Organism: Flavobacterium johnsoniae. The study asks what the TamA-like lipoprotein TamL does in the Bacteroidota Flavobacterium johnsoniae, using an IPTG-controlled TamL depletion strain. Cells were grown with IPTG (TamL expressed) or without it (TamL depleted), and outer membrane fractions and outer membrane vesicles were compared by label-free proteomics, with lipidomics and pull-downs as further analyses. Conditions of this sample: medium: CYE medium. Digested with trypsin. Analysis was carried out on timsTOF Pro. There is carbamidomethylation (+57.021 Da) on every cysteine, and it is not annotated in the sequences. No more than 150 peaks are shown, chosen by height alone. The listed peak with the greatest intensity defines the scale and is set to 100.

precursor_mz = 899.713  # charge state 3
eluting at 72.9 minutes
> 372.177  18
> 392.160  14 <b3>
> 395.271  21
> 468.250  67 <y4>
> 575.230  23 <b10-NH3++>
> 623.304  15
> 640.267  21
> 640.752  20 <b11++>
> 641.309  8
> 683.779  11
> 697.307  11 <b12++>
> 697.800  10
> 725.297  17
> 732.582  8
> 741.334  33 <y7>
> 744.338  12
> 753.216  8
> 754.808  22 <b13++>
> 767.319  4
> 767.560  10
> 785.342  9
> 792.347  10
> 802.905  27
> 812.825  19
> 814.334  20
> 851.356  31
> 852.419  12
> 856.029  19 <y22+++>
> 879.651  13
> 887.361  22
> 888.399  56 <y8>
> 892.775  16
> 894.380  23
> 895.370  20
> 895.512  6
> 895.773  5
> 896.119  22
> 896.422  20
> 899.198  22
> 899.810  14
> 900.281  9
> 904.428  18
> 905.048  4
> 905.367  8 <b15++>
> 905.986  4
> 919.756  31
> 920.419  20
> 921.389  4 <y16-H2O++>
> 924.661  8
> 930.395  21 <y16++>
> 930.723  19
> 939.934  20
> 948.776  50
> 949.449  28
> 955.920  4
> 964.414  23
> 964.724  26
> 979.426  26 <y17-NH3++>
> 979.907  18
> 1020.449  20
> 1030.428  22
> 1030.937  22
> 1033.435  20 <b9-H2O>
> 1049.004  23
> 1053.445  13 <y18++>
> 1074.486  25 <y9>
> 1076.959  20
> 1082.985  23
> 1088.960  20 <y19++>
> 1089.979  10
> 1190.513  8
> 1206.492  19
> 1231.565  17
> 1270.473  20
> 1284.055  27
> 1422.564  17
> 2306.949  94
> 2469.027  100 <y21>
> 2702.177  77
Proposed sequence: MPYEAMDRGDNIDDWFTGDGYTK
Reliability: 0.99
Molecular formula: C117H165N29O41S2
Theoretical neutral mass: 2696.1159 Da